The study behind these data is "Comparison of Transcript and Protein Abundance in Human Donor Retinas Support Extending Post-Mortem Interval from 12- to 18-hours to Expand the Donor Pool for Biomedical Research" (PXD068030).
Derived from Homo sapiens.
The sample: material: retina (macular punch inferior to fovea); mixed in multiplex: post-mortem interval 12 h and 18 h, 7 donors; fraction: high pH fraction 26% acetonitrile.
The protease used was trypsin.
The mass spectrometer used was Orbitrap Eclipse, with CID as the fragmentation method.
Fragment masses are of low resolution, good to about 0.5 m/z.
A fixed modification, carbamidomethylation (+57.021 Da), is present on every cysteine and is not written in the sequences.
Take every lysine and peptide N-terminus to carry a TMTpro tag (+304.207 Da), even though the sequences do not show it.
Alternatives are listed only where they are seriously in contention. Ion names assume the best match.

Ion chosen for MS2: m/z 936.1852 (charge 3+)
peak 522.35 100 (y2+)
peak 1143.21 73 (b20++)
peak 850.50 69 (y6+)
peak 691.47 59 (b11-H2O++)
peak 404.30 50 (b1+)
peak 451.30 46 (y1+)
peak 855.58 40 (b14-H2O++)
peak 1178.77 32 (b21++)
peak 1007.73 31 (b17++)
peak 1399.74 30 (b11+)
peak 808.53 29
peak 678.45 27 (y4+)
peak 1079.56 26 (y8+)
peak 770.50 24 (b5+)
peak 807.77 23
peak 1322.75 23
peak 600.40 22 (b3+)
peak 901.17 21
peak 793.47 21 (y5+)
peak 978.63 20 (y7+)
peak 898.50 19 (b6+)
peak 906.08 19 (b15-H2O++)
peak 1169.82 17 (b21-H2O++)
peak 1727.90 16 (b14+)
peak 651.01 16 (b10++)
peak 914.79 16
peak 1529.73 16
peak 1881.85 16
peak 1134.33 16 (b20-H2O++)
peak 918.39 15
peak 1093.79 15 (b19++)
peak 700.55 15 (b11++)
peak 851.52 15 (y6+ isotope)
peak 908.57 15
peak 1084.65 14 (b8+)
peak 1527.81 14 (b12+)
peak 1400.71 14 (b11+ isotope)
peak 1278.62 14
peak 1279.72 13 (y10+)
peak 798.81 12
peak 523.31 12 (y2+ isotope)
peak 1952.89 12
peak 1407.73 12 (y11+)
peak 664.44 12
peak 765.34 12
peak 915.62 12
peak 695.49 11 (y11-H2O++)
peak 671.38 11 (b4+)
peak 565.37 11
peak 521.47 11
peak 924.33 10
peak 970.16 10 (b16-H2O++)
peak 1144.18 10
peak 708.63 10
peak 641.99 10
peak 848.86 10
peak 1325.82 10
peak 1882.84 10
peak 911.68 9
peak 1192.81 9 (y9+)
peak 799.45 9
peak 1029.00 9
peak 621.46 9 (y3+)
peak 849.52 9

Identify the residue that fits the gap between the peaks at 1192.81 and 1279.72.
Subtraction gives 86.91, which matches the residue mass of serine (S) (87.03).

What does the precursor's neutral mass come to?
The neutral mass is 2805.534 Da, from (m/z − 1.00728) × 3.

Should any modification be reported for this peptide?
No.

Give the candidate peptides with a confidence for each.
VPVAVQGEDTVQSLTQGDGVAK (0.99)

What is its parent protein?
Complement C3 (C3, P01024), residues 387 to 408.

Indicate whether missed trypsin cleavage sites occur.
Missed cleavages: none.